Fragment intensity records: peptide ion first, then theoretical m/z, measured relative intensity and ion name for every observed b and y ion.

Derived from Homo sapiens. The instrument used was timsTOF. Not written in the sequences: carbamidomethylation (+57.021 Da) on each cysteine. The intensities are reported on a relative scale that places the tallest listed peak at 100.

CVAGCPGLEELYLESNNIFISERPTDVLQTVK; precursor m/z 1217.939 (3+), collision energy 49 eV
331.1435 40 b(3)
388.1649 99 b(4)
548.1956 100 b(5)
588.3715 72 y(5)
686.8752 81 y(12)^2+
687.4399 61 y(6)
815.3539 54 b(8)
873.4935 44 y(15)^2+
1095.5737 87 y(19)^2+
1152.1157 68 y(20)^2+
1552.8112 44 y(27)^2+
1696.8557 60 y(30)^2+

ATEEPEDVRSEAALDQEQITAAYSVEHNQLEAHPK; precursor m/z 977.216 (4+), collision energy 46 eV
302.1347 51 b(3)
431.1772 51 b(4)
537.2780 69 y(9)^2+
601.7993 53 y(10)^2+
657.2726 19 b(6)
693.3126 60 b(13)^2+
694.3882 9 y(6)
694.8495 54 y(12)^2+
749.8546 54 b(14)^2+
776.3812 100 y(13)^2+
807.3681 34 b(15)^2+
811.8997 37 y(14)^2+
822.4468 41 y(7)
897.9421 74 y(16)^2+
936.4897 33 y(8)
1073.5487 15 y(9)
1083.0347 58 y(19)^2+
1385.6179 52 b(13)

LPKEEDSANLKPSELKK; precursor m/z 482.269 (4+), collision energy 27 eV
275.2078 100 y(2)
564.3428 31 y(10)^2+
604.3665 30 y(5)
701.4192 76 y(6)
769.8885 85 b(14)^2+
794.4149 83 y(14)^2+
799.3832 53 b(7)
826.4305 85 b(15)^2+
829.5142 89 y(7)
858.4623 45 y(15)^2+
984.4633 36 b(9)
1225.6423 34 b(11)

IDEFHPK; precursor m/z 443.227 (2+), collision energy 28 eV
244.1656 78 y(2)
381.2245 82 y(3)
528.2929 45 y(4)
657.3355 75 y(5)
739.3409 66 b(6)
772.3624 100 y(6)